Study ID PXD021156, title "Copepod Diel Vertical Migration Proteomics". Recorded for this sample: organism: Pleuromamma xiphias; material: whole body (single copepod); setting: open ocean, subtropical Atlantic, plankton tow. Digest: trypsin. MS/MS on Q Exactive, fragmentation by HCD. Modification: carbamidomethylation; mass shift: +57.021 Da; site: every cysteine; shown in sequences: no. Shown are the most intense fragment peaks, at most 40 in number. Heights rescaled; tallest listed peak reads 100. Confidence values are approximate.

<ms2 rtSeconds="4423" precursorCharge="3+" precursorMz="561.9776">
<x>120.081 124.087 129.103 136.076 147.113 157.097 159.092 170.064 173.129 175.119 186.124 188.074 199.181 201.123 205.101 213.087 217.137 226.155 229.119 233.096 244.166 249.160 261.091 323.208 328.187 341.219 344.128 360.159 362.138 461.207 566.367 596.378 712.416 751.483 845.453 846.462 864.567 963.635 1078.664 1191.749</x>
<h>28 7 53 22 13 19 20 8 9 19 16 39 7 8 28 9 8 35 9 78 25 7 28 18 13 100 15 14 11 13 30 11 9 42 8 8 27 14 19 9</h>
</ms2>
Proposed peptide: none found
Observed mass: 1682.911 Da